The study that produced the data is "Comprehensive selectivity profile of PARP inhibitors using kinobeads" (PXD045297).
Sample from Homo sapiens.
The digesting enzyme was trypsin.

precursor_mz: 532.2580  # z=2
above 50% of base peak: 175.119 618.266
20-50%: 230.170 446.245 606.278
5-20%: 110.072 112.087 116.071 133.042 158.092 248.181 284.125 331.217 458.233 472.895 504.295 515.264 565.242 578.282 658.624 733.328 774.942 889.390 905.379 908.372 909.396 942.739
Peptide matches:
1. [TMT6plex]-TDC[Carbamidomethyl]PADR (confidence 85%)
2. something unlisted (confidence 15%)
PTMs: a TMT 6/10/11-plex tag on the N-terminus and carbamidomethylation on C3
Molecular formula: C39[13C]4H71N12[15N]O16S
Calculated mass: 1062.4967 Da
Error: +4.5 ppm
Share of listed intensity explained: 77%
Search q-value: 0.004
Species: Homo sapiens
Precursor neutral mass: 1062.501 Da
Residues the ladder does not order: P4-D6
Annotation:
112.087: immonium R-NH3
133.042: immonium C(cam)
158.092: y1-NH3
175.119: y1
230.170: tag ion
284.125: int. PAD
331.217: b1
446.245: b2
458.233: y4
578.282: a3
606.278: b3
618.266: y5
889.390: b6